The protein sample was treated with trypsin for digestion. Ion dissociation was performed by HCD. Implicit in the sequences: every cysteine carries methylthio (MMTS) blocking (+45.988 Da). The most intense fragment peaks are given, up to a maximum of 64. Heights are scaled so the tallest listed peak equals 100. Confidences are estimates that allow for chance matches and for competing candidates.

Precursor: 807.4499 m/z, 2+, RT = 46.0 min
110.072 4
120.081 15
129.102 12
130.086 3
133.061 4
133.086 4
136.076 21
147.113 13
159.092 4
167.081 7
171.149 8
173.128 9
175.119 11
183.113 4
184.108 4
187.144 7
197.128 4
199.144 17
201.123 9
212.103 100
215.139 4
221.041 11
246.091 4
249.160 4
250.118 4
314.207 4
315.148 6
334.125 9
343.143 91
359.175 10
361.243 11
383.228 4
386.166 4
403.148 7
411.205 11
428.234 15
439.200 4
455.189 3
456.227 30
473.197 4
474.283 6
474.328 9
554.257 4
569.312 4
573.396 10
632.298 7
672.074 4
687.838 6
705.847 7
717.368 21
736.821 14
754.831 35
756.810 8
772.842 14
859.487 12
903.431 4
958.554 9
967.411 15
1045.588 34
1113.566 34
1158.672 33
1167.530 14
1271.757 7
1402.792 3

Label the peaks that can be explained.
147.113 → y1 +K
361.243 → y3 +TI
474.328 → y4 +I
573.396 → y5 +V
859.487 → y8 +NGD
958.554 → y9 +V
1045.588 → y10 +S
1158.672 → y11 +I
1271.757 → y12 +I
1402.792 → y13 +M
212.103 → b2 +PN
343.143 → b3 +M
456.227 → b4 +I
569.312 → b5 +I
129.102 → y1-H2O
130.086 → y1-NH3
439.200 → b4-NH3
184.108 → a2
315.148 → a3
428.234 → a4
173.128 → internal-IS-CO
183.113 → internal-IS-H2O
187.144 → internal-IT-CO
197.128 → internal-IT-H2O
201.123 → internal-IS
215.139 → internal-IT
246.091 → internal-NM
314.207 → internal-IIS
359.175 → internal-NMI
386.166 → internal-VNGD

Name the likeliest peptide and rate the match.
PNMIISVNGDVITIK
Conf.: firm

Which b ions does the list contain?
b2, b3, b4 and b5.

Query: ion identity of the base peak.
m/z 212.103 is assigned as b2, that is, the first 2 residues (PN), charge 1+.

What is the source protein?
Fatty acid-binding protein, adipocyte (FABP4, P15090, Homo sapiens), residues 39 to 53.